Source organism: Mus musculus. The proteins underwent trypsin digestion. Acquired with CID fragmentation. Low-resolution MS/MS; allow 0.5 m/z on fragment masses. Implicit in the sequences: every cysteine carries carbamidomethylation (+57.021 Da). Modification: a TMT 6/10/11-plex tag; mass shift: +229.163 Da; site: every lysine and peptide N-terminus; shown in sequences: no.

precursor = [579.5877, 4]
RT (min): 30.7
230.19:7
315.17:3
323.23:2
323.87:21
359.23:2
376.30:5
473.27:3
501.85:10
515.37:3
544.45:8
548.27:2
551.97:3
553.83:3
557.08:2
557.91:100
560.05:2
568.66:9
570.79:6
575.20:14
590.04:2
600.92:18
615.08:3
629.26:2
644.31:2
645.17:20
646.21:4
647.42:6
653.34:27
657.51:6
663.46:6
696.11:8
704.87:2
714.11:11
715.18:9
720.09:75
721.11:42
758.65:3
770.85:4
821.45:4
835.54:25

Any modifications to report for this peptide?
No modifications to list.

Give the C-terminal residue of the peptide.
Lysine, i.e. K.

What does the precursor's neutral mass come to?
(m/z − 1.00728) × 4 = 2314.322 Da.

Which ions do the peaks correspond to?
376.30: y1 +K; 323.87: y3²⁺ +NR; 600.92: y8²⁺; 657.51: y9²⁺ +I; 557.91: y10³⁺ +K; 653.34: y13³⁺ +NGD; 473.27: b2 +EN; 645.17: b4 +GD; 501.85: b5²⁺ +K; 663.46: b8²⁺ +IPI; 714.11: b9²⁺ +T; 770.85: b10²⁺ +N; 835.54: b11²⁺ +E; 575.20: precursor-H2O⁴⁺

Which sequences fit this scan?
ENGDKIPITNENRK
Confidence: 99%

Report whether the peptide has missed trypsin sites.
2, namely after K5 and R13.

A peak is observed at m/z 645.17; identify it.
The ion observed at m/z 645.17 is b4. It represents the first 4 residues (ENGD), charge 1+.

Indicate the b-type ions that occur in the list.
b2, b4, b5, b8, b9, b10 and b11.

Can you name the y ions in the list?
y1, y3, y8, y9, y10 and y13.